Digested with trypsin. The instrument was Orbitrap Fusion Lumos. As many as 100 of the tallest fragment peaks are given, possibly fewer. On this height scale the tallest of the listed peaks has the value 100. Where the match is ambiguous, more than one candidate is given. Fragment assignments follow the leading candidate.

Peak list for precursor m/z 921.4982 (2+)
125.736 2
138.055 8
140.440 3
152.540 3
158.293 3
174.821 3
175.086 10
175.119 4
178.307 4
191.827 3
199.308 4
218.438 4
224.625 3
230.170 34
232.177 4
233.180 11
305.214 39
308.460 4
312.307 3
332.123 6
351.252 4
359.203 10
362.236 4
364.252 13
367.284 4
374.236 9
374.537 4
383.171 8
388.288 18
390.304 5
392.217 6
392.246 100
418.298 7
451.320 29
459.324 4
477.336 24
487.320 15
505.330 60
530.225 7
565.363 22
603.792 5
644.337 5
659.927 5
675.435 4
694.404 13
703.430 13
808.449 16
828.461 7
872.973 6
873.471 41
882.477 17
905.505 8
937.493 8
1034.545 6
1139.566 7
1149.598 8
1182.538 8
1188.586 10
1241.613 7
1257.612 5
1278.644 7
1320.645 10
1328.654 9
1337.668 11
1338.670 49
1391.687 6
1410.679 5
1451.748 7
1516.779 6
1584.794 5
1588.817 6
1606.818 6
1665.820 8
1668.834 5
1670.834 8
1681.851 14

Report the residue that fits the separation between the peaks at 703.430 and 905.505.
Taking the difference yields 202.075, in agreement with tryptophan (W) with oxidation, residue mass 202.074.

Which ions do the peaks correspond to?
451.320 -> y1 +K[TMTpro] | 565.363 -> y2 +N | 694.404 -> y3 +E | 808.449 -> y4 +N | 937.493 -> y5 +E | 1139.566 -> y6 +W[Oxidation] | 1337.668 -> y8 +PT | 392.246 -> b1 +[TMTpro]-S | 505.330 -> b2 +L | 703.430 -> b4 +PT | 905.505 -> b5 +W[Oxidation] | 1034.545 -> b6 +E | 1391.687 -> b9 +NEN | 1320.645 -> y8-NH3 | 487.320 -> b2-H2O | 364.252 -> a1 | 477.336 -> a2 | 675.435 -> a4 | 332.123 -> int. W[Oxidation]E | 530.225 -> int. PTW[Oxidation]E | 305.214 -> cleaved tag

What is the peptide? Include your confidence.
{"[TMTpro]-SLPTW[Oxidation]ENENK[TMTpro]": "90%"}

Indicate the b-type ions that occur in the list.
b1, b2, b4, b5, b6 and b9.

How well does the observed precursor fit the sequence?
The calculated value is m/z 921.4981, and the resulting error is +0.1 ppm.

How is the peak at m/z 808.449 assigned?
Identity of m/z 808.449: y4 - the last 4 residues (NENK), charge 1+.

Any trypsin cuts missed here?
Missed sites: 0.